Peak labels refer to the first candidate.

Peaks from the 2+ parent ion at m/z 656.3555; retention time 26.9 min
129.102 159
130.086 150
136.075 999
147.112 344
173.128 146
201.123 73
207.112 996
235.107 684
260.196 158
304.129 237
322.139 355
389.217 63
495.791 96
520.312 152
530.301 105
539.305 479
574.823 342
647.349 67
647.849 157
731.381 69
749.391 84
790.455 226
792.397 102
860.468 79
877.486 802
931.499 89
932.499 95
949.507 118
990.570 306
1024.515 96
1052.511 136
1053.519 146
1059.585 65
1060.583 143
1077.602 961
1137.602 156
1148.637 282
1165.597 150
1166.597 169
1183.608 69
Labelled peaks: 136.075 is immonium Y, 207.112 is a2, 1077.602 is y9, 877.486 is y7, 235.107 is b2, 539.305 is y9^2+, 322.139 is b3, 147.112 is y1, 574.823 is y10^2+, 990.570 is y8, 1148.637 is y10, 304.129 is b3-H2O, 790.455 is y6, 1166.597 is b10 13C, 129.102 is y1-H2O, 260.196 is y2, 1137.602 is a10, 520.312 is y4, 130.086 is y1-NH3, 1165.597 is b10, 1053.519 is b9 13C, 173.128 is internal-SL-CO, 1060.583 is y9-NH3, 1052.511 is b9, 530.301 is y9-H2O^2+, 792.397 is b7, 495.791 is y8^2+, 1024.515 is a9, 860.468 is y7-NH3, 201.123 is internal-SL, 647.349 is parent-H2O^2+, 1059.585 is y9-H2O
Sequence: YASLSNRPYLK - 0.99
Modified residues: none
Calculated mass: 1310.6983 Da
Intensity explained: 93%
Cleavages seen: 8 of 10
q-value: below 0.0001
Measured neutral mass: 1310.696 Da
Residues the ladder does not order: N6-R7, P8-Y9

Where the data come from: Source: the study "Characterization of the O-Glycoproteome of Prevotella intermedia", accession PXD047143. Derived from Prevotella intermedia ATCC 25611 = DSM 20706. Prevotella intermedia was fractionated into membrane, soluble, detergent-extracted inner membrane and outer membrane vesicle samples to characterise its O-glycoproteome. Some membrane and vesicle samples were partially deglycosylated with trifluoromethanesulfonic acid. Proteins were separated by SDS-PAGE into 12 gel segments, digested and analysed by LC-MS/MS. Recorded for this sample: strain: ATCC 25611. Peptides were produced with trypsin as the protease. Spectra were acquired on Orbitrap Fusion Lumos.